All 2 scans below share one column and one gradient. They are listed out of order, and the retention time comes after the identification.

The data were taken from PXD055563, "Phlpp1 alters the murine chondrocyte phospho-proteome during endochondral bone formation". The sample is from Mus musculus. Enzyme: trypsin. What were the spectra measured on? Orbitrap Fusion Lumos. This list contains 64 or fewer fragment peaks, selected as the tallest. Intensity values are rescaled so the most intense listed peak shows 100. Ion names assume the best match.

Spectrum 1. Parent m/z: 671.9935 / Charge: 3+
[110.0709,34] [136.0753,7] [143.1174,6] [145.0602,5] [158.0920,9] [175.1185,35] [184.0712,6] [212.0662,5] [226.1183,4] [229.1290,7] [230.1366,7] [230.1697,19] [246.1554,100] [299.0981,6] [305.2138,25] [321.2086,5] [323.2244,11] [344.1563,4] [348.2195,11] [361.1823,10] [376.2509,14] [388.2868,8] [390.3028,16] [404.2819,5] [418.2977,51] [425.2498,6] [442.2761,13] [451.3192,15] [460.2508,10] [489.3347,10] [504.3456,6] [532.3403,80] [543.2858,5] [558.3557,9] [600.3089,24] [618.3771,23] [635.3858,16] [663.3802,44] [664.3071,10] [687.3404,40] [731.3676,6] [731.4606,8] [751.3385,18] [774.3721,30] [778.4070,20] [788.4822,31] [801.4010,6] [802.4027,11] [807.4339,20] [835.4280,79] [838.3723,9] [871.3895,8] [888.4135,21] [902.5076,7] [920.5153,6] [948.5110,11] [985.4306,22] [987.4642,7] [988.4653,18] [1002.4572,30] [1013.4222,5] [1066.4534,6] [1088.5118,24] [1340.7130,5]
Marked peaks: 246.1554 (y(2)) | 532.3403 (b(2)) | 835.4280 (b(5)) | 418.2977 (b(1)) | 663.3802 (b(3)) | 687.3404 (y(7)-CH4SO) | 175.1185 (y(1)) | 774.3721 (y(8)-CH4SO) | 1002.4572 (y(10)-CH4SO) | 305.2138 (cleaved tag) | 600.3089 (y(6)-CH4SO) | 888.4135 (y(9)-CH4SO) | 778.4070 (b(4)) | 807.4339 (a(5)) | 751.3385 (y(7)) | 635.3858 (a(3)) | 390.3028 (a(1)) | 948.5110 (b(6)) | 460.2508 (y(4)) | 361.1823 (y(3)) | 664.3071 (y(6)) | 838.3723 (y(8)) | 158.0920 (y(1)-NH3) | 229.1290 (y(2)-NH3) | 920.5153 (a(6)) | 504.3456 (a(2)) | 1066.4534 (y(10)) | 145.0602 (int. SG) | 543.2858 (y(5)-CH4SO) | 344.1563 (y(3)-NH3)
Best candidate: [+304.2071]-INMN[+0.9840]GINNSSGM[+15.9949]VDAR (almost certain, 99%)
RT (min): 62.9

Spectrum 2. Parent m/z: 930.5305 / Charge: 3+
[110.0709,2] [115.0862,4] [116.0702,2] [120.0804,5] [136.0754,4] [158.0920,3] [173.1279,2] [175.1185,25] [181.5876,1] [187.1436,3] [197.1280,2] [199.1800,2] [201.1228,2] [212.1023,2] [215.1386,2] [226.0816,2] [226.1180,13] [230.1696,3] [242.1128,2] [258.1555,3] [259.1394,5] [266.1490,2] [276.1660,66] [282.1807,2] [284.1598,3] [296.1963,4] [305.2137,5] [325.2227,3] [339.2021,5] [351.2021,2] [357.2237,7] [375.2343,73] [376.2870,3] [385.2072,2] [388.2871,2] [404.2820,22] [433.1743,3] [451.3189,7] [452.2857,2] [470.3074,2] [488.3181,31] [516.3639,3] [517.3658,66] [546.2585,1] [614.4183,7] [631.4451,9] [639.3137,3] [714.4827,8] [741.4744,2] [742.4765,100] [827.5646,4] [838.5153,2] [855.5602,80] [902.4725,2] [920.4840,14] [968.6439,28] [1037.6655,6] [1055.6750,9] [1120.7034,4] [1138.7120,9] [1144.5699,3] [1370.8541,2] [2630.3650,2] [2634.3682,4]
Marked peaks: 742.4765 (b(4)) | 855.5602 (b(5)) | 375.2343 (y(3)) | 517.3658 (b(2)) | 276.1660 (y(2)) | 488.3181 (y(4)) | 968.6439 (b(6)) | 175.1185 (y(1)) | 404.2820 (b(1)) | 920.4840 (y(8)) | 226.1180 (int. PQ) | 1138.7120 (b(8)-H2O) | 1055.6750 (b(7)) | 714.4827 (a(4)) | 357.2237 (y(3)-H2O) | 614.4183 (b(3)) | 1037.6655 (b(7)-H2O) | 259.1394 (y(2)-NH3) | 339.2021 (int. LPQ) | 305.2137 (cleaved tag) | 827.5646 (a(5)) | 376.2870 (a(1)) | 433.1743 (int. PALC[+47.9847]) | 639.3137 (y(5)) | 258.1555 (y(2)-H2O) | 1144.5699 (y(10)-H2O) | 158.0920 (y(1)-NH3) | 187.1436 (int. TI-CO) | 201.1228 (int. IS) | 1370.8541 (b(10)) | 282.1807 (int. PAL) | 212.1023 (int. NP) | 215.1386 (int. TI) | 452.2857 (int. LPQL) | 197.1280 (int. TI-H2O) | 470.3074 (y(4)-H2O) | 902.4725 (y(8)-H2O) | 173.1279 (int. IS-CO) | 546.2585 (int. PALC[+47.9847]L)
Best candidate: [+304.2071]-VLPQLISTITASVQNPALC[+47.9847]LVTR (highly likely, 90%)
RT (min): 133.9